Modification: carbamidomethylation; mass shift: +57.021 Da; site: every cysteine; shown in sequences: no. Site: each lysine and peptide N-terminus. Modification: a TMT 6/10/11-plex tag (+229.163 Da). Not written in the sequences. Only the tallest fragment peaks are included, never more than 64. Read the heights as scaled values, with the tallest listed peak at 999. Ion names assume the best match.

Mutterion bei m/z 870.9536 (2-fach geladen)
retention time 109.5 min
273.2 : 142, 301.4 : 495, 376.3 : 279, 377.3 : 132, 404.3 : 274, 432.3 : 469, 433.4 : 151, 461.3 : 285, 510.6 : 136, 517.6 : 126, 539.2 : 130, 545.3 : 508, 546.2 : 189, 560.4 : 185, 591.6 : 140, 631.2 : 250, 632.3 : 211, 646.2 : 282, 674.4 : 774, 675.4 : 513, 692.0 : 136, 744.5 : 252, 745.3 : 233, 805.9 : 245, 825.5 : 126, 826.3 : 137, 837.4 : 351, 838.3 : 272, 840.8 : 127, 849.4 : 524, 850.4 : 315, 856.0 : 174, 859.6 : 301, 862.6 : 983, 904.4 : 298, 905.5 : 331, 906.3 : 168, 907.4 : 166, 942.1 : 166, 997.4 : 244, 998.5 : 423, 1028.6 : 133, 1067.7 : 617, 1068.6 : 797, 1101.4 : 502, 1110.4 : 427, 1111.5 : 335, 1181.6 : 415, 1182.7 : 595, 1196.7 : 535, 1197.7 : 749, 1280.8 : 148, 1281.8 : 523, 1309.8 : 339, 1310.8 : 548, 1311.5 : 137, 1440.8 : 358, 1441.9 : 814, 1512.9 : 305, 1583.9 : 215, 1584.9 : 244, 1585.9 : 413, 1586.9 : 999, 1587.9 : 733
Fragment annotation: 461.3 y4; 560.4 y5 +V; 631.2 y6 +A; 744.5 y7 +L; 904.4 y8 +C; 1067.7 y9 +Y; 1196.7 y10 +E; 1309.8 y11 +L; 1440.8 y12 +M; 301.4 b1 +A; 432.3 b2 +M; 545.3 b3 +L; 674.4 b4 +E; 837.4 b5 +Y; 997.4 b6 +C; 1110.4 b7 +L; 1181.6 b8 +A; 1280.8 b9 +V; 273.2 a1; 404.3 a2; 517.6 a3; 433.4 b2 M+1; 546.2 b3 M+1; 1111.5 b7 M+1
Candidate: AMLEYCLAVTNAR (firm, 99%)
Mods: only the fixed ones
Calculated monoisotopic mass: 1739.8902 Da
Mass error: +1.4 ppm
Explained intensity: 36%
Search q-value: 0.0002
Protein: U3 small nucleolar RNA-associated protein 5 (PAPYR_4432, A0ABQ8UPP3)
Taxon: Paratrimastix pyriformis
Precursor neutral mass: 1739.893 Da
Residues the ladder does not order: T10-R13

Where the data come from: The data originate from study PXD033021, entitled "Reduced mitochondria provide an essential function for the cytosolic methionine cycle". The sample was obtained from Paratrimastix pyriformis. Conditions of this sample: material: cells; tmt channels: differential centrifugation subcellular fractions (LOPIT). For digestion, trypsin was used. The mass spectrometer used was Orbitrap Fusion, with CID as the fragmentation method. Fragment masses are of low resolution, good to about 0.5 m/z.